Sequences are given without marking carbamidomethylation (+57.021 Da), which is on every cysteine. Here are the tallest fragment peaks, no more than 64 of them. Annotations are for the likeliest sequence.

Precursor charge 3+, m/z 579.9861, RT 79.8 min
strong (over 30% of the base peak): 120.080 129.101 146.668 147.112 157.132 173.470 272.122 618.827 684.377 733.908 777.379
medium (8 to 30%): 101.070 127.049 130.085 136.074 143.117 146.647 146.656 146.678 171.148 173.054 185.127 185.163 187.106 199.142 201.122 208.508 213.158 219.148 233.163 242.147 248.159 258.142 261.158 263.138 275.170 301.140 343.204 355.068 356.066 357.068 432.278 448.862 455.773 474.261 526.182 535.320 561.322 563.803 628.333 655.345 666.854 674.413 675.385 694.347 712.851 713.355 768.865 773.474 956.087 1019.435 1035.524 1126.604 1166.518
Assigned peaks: [(147.11, "y1"), (248.16, "y2"), (432.28, "y4"), (561.32, "y5"), (674.41, "y6"), (773.47, "y7"), (455.77, "y8^2"), (1126.60, "y10"), (563.80, "y10^2"), (684.38, "y12^2"), (733.91, "y13^2"), (173.05, "b2"), (272.12, "b3"), (129.10, "y1-H2O"), (130.09, "y1-NH3"), (618.83, "y11-H2O^2"), (101.07, "imm(Q)")]
Leading candidate: GDVVLQSEHVIEALTK (almost certain, 99%)
Matched intensity: 34%
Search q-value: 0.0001
From protein: Unconventional myosin-Ic-like isoform X1 (ROHU_011881, A0A498LHU8)
Location: 472-487
Taxon: Labeo rohita
Order not shown by the fragments: G1-D2, L5-Q6, S7-E8, A13-L14

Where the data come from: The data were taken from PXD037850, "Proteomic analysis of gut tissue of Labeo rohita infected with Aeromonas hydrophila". The sample is from Labeo rohita. Digestion: trypsin. The measurements used Orbitrap Fusion as the mass spectrometer and HCD for fragmentation.